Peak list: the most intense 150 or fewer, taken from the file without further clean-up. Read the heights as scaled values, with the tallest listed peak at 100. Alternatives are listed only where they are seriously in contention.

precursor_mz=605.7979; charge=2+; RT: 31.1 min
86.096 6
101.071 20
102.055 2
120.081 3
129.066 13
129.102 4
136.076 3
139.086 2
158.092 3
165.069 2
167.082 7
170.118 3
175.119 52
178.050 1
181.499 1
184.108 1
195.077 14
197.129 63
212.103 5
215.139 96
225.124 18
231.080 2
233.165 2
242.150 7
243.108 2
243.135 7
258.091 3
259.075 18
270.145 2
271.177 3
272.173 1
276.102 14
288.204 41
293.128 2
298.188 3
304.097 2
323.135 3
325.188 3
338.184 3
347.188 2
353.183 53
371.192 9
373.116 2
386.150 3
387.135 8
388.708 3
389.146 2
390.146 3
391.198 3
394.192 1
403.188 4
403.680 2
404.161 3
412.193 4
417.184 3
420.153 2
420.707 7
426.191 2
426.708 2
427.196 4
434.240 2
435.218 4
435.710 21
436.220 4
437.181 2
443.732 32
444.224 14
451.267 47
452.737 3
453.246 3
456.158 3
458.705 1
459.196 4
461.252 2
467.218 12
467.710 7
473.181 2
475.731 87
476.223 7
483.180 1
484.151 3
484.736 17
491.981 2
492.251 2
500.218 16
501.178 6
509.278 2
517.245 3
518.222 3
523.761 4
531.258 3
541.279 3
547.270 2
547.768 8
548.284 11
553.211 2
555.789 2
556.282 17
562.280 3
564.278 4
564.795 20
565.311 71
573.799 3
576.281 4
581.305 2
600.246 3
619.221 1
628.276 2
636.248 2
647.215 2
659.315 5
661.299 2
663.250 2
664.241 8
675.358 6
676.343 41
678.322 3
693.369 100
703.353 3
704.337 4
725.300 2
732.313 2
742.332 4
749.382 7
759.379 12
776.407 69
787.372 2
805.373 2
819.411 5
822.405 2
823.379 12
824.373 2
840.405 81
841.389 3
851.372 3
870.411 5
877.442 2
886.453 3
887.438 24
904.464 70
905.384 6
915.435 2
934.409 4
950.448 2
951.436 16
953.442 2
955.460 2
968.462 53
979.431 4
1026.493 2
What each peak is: 175.119 is y1, 288.204 is y2, 451.267 is y3, 565.311 is y4, 693.369 is y5, 347.188 is y5++, 840.405 is y6, 420.707 is y6++, 968.462 is y7, 484.736 is y7++, 541.279 is y8++, 243.135 is b2, 371.192 is b3, 158.092 is y1-NH3, 271.177 is y2-NH3, 434.240 is y3-NH3, 548.284 is y4-NH3, 676.343 is y5-NH3, 776.407 is y6-CH4SO, 823.379 is y6-NH3, 388.708 is y6-CH4SO++, 412.193 is y6-NH3++, 904.464 is y7-CH4SO, 951.436 is y7-NH3, 452.737 is y7-CH4SO++, 476.223 is y7-NH3++, 509.278 is y8-CH4SO++, 225.124 is b2-H2O, 353.183 is b3-H2O, 500.218 is b4-H2O, 628.276 is b5-H2O, 905.384 is b7-H2O, 102.055 is a1, 215.139 is a2, 573.799 is parent-CH4SO++, 242.150 is int. IQ, 243.108 is int. QN, 276.102 is int. QM[Oxidation], 390.146 is int. M[Oxidation]QN, 391.198 is int. NYL, 404.161 is int. QM[Oxidation]Q, 517.245 is int. IQM[Oxidation]Q, 553.211 is int. M[Oxidation]QNY, 86.096 is Imm-L/I, 101.071 is Imm-Q, 136.076 is Imm-Y
Best candidate: EIQM[Oxidation]QNYLR
Probability: 99%
Elemental formula: C51H83N15O17S
Calculated monoisotopic mass: 1209.5812 Da
Precursor error: +0.0 ppm
Precursor neutral mass: 1209.581 Da
Stretches of unproven order: none

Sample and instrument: The sample is from Lathyrus oleraceus. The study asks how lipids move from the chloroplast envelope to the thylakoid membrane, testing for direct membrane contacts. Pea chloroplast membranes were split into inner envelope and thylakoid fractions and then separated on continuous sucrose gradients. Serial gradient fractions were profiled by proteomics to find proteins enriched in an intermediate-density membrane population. Recorded for this sample: material: chloroplast membrane fraction; extract: sucrose gradient membrane fraction, in-gel tryptic digest. Peptides were produced with trypsin as the protease. The instrument in this experiment was Orbitrap Eclipse.